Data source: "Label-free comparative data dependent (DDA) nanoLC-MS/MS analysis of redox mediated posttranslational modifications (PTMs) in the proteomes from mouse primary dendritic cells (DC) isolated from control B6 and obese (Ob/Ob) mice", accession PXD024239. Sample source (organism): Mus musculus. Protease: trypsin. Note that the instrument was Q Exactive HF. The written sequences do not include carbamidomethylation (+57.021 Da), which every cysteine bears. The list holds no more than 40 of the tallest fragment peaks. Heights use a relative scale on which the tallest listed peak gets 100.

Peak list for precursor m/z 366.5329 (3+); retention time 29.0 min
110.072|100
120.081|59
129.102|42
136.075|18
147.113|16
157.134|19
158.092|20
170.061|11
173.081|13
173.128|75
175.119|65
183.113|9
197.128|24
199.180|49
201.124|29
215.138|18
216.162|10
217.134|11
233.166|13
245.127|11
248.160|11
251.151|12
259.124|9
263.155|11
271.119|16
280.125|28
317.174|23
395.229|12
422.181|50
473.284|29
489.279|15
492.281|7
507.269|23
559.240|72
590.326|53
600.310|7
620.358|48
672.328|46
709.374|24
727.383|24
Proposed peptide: LAWHTNLSR - 0.99
Molecular formula: C49H76N16O13 | Calculated monoisotopic mass: 1096.5778 Da | Mass error: -0.8 ppm | Backbone bonds with an ion: 4 of 8 | From protein: RNA cytosine C(5)-methyltransferase NSUN2 (Nsun2, Q1HFZ0) | Observed mass: 1096.577 Da | Order not shown by the fragments: L1-W3, N6-S8
Peak identities: imm H (110.072), a2 (157.134), y1-NH3 (158.092), y1 (175.119), y2-NH3 (245.127), y4 (489.279), y5 (590.326), y6-H2O (709.374), y6 (727.383)